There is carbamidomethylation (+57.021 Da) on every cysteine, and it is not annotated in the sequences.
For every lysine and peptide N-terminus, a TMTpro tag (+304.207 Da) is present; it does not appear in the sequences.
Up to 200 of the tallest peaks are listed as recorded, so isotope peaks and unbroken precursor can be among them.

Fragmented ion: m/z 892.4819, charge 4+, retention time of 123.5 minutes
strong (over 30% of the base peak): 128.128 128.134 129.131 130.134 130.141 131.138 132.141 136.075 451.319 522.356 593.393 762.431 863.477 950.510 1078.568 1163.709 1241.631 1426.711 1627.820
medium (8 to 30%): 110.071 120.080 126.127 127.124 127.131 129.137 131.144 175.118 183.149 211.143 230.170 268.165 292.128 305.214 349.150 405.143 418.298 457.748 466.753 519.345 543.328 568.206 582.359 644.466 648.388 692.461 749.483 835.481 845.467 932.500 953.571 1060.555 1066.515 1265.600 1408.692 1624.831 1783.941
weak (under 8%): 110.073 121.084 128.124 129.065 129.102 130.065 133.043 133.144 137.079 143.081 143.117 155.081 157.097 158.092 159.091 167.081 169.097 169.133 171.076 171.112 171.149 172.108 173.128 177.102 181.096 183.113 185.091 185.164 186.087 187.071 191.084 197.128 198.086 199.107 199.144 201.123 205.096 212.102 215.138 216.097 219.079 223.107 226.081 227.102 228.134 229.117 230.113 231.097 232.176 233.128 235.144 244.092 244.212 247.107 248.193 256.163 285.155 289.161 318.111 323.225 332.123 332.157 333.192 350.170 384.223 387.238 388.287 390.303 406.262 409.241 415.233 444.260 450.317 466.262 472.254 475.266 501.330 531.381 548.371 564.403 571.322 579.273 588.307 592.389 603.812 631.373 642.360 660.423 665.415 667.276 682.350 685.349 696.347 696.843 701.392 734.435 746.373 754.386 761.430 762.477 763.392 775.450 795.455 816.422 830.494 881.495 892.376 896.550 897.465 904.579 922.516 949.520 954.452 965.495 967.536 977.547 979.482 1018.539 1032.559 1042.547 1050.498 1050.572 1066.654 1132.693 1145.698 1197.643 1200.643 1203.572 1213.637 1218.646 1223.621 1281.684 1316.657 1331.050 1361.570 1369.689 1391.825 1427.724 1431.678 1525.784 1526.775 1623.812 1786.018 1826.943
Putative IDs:
* ITENTSQYQGVVVYSMADIPLGFGVAAK (confident)
Formula: C149[13C]14H258N34[15N]4O48S | Monoisotopic mass: 3565.8988 Da | Bonds covered: 21 of 27 | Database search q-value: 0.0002 | Source protein: 60S ribosome subunit biogenesis protein NIP7 homolog (Nip7, Q9CXK8) | Location: 121-148 | Organism: Mus musculus | Residues whose order the peaks leave open: V12-A17, D18-I19
What each peak is: 120.08 immonium F | 121.08 immonium F M+1 | 126.13 reporter ion | 127.12 reporter ion | 127.13 reporter ion | 128.12 reporter ion | 128.13 reporter ion | 128.13 reporter ion | 129.10 internal-GV-CO | 129.13 reporter ion | 129.14 reporter ion | 130.13 reporter ion | 130.14 reporter ion | 131.14 reporter ion | 131.14 reporter ion | 132.14 reporter ion | 133.14 reporter ion | 136.08 immonium Y | 137.08 immonium Y M+1 | 143.08 internal-AA | 143.12 internal-LG-CO | 157.10 internal-GV | 158.09 internal-QG-CO | 171.11 internal-LG | 171.15 internal-VV-CO | 177.10 internal-GF-CO | 183.15 internal-IP-CO | 186.09 internal-QG | 187.07 internal-AD | 191.08 internal-SM-CO | 198.09 internal-NT-H2O | 199.14 internal-VV | 201.12 internal-DI-CO | 205.10 internal-GF | 211.14 internal-IP | 216.10 internal-NT | 219.08 internal-SM | 226.08 internal-EN-H2O | 228.13 internal-GVA | 229.12 internal-DI | 231.10 internal-TE | 244.09 internal-EN | 256.16 internal-GVV | 268.17 internal-PLG | 285.16 internal-QGV | 292.13 internal-QY | 305.21 cleaved tag | 318.11 internal-MAD | 349.15 internal-YQG | 350.17 internal-VYS | 384.22 internal-QGVV | 390.30 a1 | 405.14 internal-SMAD | 415.23 internal-PLGF | 418.30 b1 | 451.32 y1 | 472.25 internal-PLGFG | 501.33 b2-H2O | 519.35 b2 | 522.36 y2 | 571.32 internal-PLGFGV | 582.36 y9²⁺ | 593.39 y3 | 648.39 b3 | 692.46 y4 | 734.44 a4 | 749.48 y5 | 762.43 b4 | 835.48 a5 | 845.47 b5-H2O | 863.48 b5 | 896.55 y6 | 922.52 a6 | 932.50 b6-H2O | 950.51 b6 | 953.57 y7 | 1050.57 a7 | 1060.56 b7-H2O | 1066.65 y8 | 1078.57 b7 | 1163.71 y9 | 1213.64 a8 | 1223.62 b8-H2O | 1241.63 b8 | 1369.69 b9 | 1391.83 y11 | 1408.69 b10-H2O | 1426.71 b10 | 1427.72 b10 M+1 | 1525.78 b11 | 1526.78 b11 M+1

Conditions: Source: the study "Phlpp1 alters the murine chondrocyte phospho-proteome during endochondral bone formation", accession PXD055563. The sample originates from Mus musculus. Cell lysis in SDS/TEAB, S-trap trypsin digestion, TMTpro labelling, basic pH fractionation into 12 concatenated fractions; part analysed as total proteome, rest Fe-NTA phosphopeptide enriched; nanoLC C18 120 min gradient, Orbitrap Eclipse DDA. Experimental condition: material: chondrocytes; extract: total protein (unenriched); fraction: 01. Proteins were digested with trypsin.